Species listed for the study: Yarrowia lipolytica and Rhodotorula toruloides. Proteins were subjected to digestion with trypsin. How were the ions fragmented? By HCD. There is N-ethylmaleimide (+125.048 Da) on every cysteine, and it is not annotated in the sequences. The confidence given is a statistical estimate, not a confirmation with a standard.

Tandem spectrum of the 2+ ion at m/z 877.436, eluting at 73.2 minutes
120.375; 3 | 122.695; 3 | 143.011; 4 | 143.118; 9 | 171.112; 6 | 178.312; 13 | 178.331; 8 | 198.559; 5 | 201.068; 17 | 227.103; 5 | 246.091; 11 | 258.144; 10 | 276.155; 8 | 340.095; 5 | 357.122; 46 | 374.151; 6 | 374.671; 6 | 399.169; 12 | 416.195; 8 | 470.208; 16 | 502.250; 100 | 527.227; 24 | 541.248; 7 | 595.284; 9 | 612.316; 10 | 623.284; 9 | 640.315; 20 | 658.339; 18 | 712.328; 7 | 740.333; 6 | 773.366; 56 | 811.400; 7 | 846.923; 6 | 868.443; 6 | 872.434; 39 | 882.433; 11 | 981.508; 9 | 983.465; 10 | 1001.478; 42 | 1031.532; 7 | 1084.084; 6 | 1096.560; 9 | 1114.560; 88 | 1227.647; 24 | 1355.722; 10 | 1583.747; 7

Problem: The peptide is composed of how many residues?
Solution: Number of residues: 15.

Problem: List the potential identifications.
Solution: AVCQILEVN(+0.98)GVPEEK (prob. 99%)

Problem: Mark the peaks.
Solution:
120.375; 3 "unassigned" | 122.695; 3 "unassigned" | 143.011; 4 "unassigned" | 143.118; 9 "a2" | 171.112; 6 "b2" | 178.312; 13 "unassigned" | 178.331; 8 "unassigned" | 198.559; 5 "unassigned" | 201.068; 17 "unassigned" | 227.103; 5 "int(PE)" | 246.091; 11 "unassigned" | 258.144; 10 "y2-H2O" | 276.155; 8 "y2" | 340.095; 5 "unassigned" | 357.122; 46 "int(CQ)" | 374.151; 6 "unassigned" | 374.671; 6 "unassigned" | 399.169; 12 "b3" | 416.195; 8 "unassigned" | 470.208; 16 "int(CQI)" | 502.250; 100 "y4" | 527.227; 24 "b4" | 541.248; 7 "unassigned" | 595.284; 9 "unassigned" | 612.316; 10 "a5" | 623.284; 9 "b5-NH3" | 640.315; 20 "b5" | 658.339; 18 "y6" | 712.328; 7 "unassigned" | 740.333; 6 "unassigned" | 773.366; 56 "y7" | 811.400; 7 "unassigned" | 846.923; 6 "unassigned" | 868.443; 6 "unassigned" | 872.434; 39 "y8" | 882.433; 11 "b7" | 981.508; 9 "b8" | 983.465; 10 "y9-H2O" | 1001.478; 42 "y9" | 1031.532; 7 "unassigned" | 1084.084; 6 "unassigned" | 1096.560; 9 "unassigned" | 1114.560; 88 "y10" | 1227.647; 24 "y11" | 1355.722; 10 "unassigned" | 1583.747; 7 "y13"

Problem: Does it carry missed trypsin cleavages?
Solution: Missed cleavages: none.

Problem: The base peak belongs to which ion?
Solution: Ion y4 is the peak at m/z 502.250: the last 4 residues (PEEK), charge 1+.

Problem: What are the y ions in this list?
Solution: y2, y4, y6, y7, y8, y9, y10, y11 and y13.

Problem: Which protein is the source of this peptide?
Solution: Monothiol glutaredoxin-5, mitochondrial (RHTO0S_01e17348g, A0A061ALL5, Rhodotorula toruloides), residues 78 to 92; number of other genes with the same peptide: 2.